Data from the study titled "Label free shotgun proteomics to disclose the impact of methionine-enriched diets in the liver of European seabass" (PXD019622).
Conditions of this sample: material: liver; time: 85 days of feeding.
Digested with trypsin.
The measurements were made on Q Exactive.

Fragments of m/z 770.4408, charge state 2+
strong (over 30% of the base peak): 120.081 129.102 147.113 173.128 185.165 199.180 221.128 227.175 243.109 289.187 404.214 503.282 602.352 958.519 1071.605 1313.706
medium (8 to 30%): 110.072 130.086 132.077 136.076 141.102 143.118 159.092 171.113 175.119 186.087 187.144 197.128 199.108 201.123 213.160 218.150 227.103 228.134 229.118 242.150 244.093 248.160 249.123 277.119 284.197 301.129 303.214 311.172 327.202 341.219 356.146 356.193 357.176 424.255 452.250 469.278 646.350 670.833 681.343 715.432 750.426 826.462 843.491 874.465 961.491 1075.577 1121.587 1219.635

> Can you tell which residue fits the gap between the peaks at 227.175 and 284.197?
Observed difference: 57.022. Matching residue: glycine (G). Residue mass: 57.021.

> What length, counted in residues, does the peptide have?
15 residues.

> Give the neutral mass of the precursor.
The expression (m/z − 1.00728) × 2 evaluates to 1538.867 Da.

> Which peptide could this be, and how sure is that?
#1 LLGGQLDQLVVDAAK (99%)

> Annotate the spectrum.
m/z 129.102: y(1)-H2O
m/z 130.086: y(1)-NH3
m/z 143.118: internal-LG-CO
m/z 147.113: y(1)
m/z 171.113: internal-LG
m/z 185.165: internal-LV-CO
m/z 186.087: internal-GQ
m/z 199.180: a(2)
m/z 201.123: y(2)-NH3
m/z 213.160: internal-LV
m/z 218.150: y(2)
m/z 227.175: b(2)
m/z 228.134: internal-LGG
m/z 229.118: internal-LD
m/z 242.150: internal-QL
m/z 243.109: internal-GGQ
m/z 244.093: internal-DQ
m/z 284.197: b(3)
m/z 289.187: y(3)
m/z 341.219: b(4)
m/z 356.193: internal-LGGQ
m/z 357.176: internal-QLD
m/z 404.214: y(4)
m/z 452.250: b(5)-NH3
m/z 469.278: b(5)
m/z 503.282: y(5)
m/z 602.352: y(6)
m/z 715.432: y(7)
m/z 826.462: y(8)-NH3
m/z 843.491: y(8)
m/z 958.519: y(9)
m/z 1071.605: y(10)
m/z 1313.706: y(13)

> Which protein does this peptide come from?
Arf-GAP with coiled-coil, ANK repeat and PH domain-containing protein (A0A8C4ETB8), residues 219 to 233; it is shared, with other genes numbering 7.